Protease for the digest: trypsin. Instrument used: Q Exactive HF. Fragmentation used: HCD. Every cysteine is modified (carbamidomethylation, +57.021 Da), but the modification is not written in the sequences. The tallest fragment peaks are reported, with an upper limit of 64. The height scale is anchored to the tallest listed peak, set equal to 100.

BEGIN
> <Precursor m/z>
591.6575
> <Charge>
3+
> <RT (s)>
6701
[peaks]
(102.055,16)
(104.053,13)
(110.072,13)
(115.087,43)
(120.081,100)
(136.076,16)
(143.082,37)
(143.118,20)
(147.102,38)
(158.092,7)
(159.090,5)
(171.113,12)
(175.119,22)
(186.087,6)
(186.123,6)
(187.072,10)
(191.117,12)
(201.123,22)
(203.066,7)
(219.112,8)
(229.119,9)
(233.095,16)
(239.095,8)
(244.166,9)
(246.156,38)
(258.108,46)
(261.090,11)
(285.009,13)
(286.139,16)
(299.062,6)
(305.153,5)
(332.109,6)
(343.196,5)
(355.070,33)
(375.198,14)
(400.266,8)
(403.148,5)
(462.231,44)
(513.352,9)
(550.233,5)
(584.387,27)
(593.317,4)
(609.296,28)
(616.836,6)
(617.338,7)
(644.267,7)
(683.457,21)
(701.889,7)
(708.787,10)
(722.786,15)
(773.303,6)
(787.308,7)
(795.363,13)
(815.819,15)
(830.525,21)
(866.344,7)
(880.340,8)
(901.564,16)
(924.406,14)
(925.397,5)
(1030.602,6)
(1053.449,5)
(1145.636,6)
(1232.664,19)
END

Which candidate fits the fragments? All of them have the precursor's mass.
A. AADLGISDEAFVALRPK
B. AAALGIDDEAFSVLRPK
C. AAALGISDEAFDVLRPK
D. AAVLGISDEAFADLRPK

A = AADLGISDEAFVALRPK. Ion types: b and y; matched: 14 for A, 4 for B, 4 for C and 4 for D.

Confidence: 99%
Annotation: 244.166 y2, 400.266 y3, 513.352 y4, 584.387 y5, 683.457 y6, 830.525 y7, 901.564 y8, 1030.602 y9, 1145.636 y10, 1232.664 y11, 616.836 y11++, 701.889 y13++, 143.082 b2, 258.108 b3, 115.087 a2, 286.139 int. DLG, 332.109 int. SDE, 403.148 int. SDEA, 102.055 immonium E, 120.081 immonium F, 617.338 y11++ 13C